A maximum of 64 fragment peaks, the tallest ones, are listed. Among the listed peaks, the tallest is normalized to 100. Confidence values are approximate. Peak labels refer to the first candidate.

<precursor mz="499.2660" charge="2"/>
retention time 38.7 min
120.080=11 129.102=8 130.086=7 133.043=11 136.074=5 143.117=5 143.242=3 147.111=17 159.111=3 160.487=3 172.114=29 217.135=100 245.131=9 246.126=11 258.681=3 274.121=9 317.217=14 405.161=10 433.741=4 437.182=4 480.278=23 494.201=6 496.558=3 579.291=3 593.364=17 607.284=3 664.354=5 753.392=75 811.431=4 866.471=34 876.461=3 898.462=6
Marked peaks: 147.111 is y1 +K | 317.217 is y3 +GL | 480.278 is y4 +Y | 593.364 is y5 +L | 753.392 is y6 +C[+57.0215] | 866.471 is y7 +L | 433.741 is y7++ | 245.131 is b2 +ML | 405.161 is b3 +C[+57.0215] | 129.102 is y1-H2O | 130.086 is y1-NH3 | 217.135 is a2 | 246.126 is internal-LC[+57.0215]-CO | 274.121 is internal-LC[+57.0215] | 437.182 is internal-C[+57.0215]LY | 494.201 is internal-C[+57.0215]LYG | 133.043 is C(cam) immonium | 136.074 is Y immonium
Likeliest peptide: MLC[+57.0215]LYGLK
ID confidence: 0.99
Chemical formula: C45H76N10O11S2; Precursor mass error: +3.8 ppm; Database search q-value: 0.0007; Residues the ladder does not order: G6-L7

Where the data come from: Digested with trypsin. MS2 spectra: HCD, acquired on Orbitrap Exploris 480.